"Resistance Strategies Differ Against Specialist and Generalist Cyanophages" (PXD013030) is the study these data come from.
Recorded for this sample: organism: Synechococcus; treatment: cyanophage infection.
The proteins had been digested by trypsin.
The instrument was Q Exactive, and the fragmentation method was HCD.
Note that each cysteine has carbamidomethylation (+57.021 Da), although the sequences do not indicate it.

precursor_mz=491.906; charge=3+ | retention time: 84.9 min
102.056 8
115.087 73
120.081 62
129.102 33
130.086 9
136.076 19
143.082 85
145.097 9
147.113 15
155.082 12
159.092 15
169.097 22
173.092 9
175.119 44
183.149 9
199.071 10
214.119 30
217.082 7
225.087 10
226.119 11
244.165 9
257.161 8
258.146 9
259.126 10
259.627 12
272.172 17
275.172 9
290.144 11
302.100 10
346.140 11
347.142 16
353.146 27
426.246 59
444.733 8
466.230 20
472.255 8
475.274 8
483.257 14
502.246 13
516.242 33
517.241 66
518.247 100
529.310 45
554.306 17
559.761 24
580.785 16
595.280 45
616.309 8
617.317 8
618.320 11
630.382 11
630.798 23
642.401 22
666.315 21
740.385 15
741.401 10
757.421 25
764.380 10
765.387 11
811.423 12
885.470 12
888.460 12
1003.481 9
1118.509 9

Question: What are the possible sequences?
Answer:
- AAAAADDMDLPKER (prob. 0.99)

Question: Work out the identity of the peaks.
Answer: y1 +R at 175.119, y4 +PKE at 529.310, y6 +DL at 757.421, y7 +M at 888.460, y7++ at 444.733, y8 +D at 1003.481, y8++ at 502.246, y9 +D at 1118.509, y9++ at 559.761, y10++ +A at 595.280, y11++ +A at 630.798, y12++ +A at 666.315, b2 +AA at 143.082, b3 +A at 214.119, a2 at 115.087, internal ADD at 302.100, imm(E) at 102.056

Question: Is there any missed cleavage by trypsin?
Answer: 1, located after K12.

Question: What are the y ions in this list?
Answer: y1, y4, y6, y7, y8, y9, y10, y11 and y12.

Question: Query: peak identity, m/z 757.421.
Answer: Identity of m/z 757.421: y6 - the last 6 residues (DLPKER), charge 1+.

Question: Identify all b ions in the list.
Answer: b2 and b3.